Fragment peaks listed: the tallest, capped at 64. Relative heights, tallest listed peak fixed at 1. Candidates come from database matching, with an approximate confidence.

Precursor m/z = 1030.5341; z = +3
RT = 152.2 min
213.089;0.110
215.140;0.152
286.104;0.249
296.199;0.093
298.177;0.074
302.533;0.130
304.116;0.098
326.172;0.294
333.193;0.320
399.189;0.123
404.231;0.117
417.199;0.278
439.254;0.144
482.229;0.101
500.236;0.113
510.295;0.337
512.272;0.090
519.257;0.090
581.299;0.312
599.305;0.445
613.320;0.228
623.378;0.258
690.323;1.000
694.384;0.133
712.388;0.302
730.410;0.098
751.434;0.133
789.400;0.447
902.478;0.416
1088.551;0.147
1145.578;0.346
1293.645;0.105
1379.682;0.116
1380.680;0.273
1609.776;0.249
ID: ISDTLTVPDLLALQTESFGWLVGNDAWK
Confidence: 90%
Formula: C142H217N33O44
Monoisotopic mass: 3088.5757 Da
Error: +1.5 ppm
Share of listed intensity explained: 77%
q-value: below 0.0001
Observed mass: 3088.580 Da
Stretches of unproven order: I1-T4, L5-V7, P8-Q14, T15-E16, S17-F18, G23-N24, W27-K28
Assignments: 213.089 int(PD), 215.140 int(TL), 286.104 int(SDT-H2O), 298.177 int(TVP), 304.116 int(SDT), 326.172 int(PDL), 333.193 y2, 399.189 b4-H2O, 404.231 y3, 417.199 b4, 439.254 int(PDLL), 510.295 int(PDLLA), 512.272 b5-H2O, 519.257 y4, 613.320 b6-H2O, 623.378 int(PDLLAL), 690.323 y6, 712.388 b7-H2O, 730.410 b7, 789.400 y7, 902.478 y8, 1088.551 y9, 1145.578 y10, 1379.682 y12, 1609.776 y14

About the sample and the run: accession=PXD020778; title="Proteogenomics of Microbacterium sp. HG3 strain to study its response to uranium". The specimen is from Microbacterium sp. Conditions of this sample: strain: HG3. Protein cleavage by trypsin. Note that the instrument was Q Exactive HF.